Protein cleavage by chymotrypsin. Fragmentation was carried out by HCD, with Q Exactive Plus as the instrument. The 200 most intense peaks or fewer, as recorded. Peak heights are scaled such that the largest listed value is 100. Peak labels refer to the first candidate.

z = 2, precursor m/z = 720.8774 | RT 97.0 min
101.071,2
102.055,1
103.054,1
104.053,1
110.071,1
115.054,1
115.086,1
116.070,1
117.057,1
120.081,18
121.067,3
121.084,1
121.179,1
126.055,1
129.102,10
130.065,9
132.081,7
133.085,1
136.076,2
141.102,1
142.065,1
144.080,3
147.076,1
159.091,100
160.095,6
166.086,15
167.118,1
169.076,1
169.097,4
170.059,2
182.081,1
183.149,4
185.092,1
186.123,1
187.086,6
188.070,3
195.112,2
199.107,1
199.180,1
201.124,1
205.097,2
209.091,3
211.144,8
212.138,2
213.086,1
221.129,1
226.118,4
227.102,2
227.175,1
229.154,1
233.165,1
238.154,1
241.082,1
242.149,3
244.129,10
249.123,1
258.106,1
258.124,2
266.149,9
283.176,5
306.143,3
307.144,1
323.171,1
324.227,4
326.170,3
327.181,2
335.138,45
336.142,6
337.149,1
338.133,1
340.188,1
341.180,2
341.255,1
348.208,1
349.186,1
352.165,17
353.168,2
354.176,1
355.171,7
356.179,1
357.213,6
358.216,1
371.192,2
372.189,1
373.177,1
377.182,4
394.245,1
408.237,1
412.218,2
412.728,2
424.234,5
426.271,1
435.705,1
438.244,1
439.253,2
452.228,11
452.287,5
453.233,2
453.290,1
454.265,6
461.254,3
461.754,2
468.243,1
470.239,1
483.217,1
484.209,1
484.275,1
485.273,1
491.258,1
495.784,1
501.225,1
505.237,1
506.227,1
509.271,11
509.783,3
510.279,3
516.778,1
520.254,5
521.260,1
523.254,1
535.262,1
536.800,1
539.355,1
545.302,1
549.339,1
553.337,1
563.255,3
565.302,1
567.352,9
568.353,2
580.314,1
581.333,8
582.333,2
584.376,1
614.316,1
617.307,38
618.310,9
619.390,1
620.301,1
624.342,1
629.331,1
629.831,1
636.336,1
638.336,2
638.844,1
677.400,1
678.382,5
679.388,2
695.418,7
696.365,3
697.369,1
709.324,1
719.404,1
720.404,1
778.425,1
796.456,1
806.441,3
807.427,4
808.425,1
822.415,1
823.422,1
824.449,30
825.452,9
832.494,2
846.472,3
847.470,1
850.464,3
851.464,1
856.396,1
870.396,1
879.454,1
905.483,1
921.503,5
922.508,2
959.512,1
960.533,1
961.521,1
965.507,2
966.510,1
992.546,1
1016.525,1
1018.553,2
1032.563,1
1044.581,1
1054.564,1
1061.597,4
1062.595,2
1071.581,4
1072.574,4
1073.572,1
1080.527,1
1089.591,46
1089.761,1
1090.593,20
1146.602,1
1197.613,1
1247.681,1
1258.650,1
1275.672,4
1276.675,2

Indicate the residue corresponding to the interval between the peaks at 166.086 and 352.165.
The peaks are 186.079 apart, matching tryptophan (W) with residue mass 186.079.

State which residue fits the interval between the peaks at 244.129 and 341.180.
The residue matching the gap of 97.051 is proline (P), residue mass 97.053.

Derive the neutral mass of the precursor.
With 1.00728 as the proton mass, (m/z − 1.00728) × 2 = 1439.740 Da.

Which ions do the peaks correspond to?
W immonium at 159.091 | b10 at 1089.591 | y5 at 617.307 | b7 at 824.449 | b10+i at 1090.593 | F immonium at 120.081 | y2 at 352.165 | y1 at 166.086 | internal-PPAW at 452.228 | b2 at 244.129 | y5+i at 618.310 | b7+i at 825.452 | b5 at 567.352 | internal-PPA at 266.149 | internal-PL at 211.144 | b4 at 454.265 | W immonium+i at 160.095 | y4 at 520.254 | internal-PLLQ at 452.287 | b6-NH3 at 678.382 | b8 at 921.503 | internal-PL-CO at 183.149 | b11 at 1275.672 | internal-PLL at 324.227 | b7-NH3 at 807.427 | a10 at 1061.597 | b2-H2O at 226.118 | b10-NH3 at 1072.574 | b10-H2O at 1071.581 | internal-PA at 169.097 | b8(2+) at 461.254 | internal-DPL at 326.170 | b7-H2O at 806.441 | b9(2+) at 509.783 | internal-LQ at 242.149 | internal-PP at 195.112 | b11+i at 1276.675 | internal-DPLL at 439.253 | y2+i at 353.168 | b11(2+) at 638.336 | b7(2+) at 412.728 | b2-NH3 at 227.102 | a10+i at 1062.595 | b3 at 341.180 | b5+i at 568.353 | internal-PPAW+i at 453.233 | internal-LQE at 371.192 | internal-AW at 258.124 | Q immonium at 101.071 | b8(2+)+i at 461.754 | b6-NH3+i at 679.388 | b8+i at 922.508 | b9 at 1018.553 | internal-PA-CO at 141.102 | b7-NH3+i at 808.425 | internal-LQEP at 468.243 | internal-QE at 258.106 | b10-NH3+i at 1073.572 | a7 at 796.456 | internal-PP-CO at 167.118 | b10(2+) at 545.302 | a4 at 426.271 | y7-H2O at 856.396 | internal-LL-CO at 199.180 | internal-LL at 227.175 | b5-H2O at 549.339 | a5 at 539.355 | b6-H2O at 677.400 | y4+i at 521.260 | a11 at 1247.681 | b11-NH3 at 1258.650 | internal-DP at 213.086 | E immonium at 102.055 | internal-DP-CO at 185.092 | internal-PLLQ+i at 453.290 | internal-LLQE at 484.275 | b11-H2O(2+) at 629.331 | b11-H2O(2+)+i at 629.831 | b6(2+) at 348.208 | F immonium+i at 121.084 | b3-H2O at 323.171

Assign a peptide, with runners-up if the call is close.
KDPLLQEPPAWF
P(correct): 99%

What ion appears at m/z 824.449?
The peak at m/z 824.449 is assigned to b7, which represents the first 7 residues (KDPLLQE), charge 1+.

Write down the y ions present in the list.
y1, y2, y4 and y5.

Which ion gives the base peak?
m/z 159.091 = W immonium; the immonium ion of tryptophan.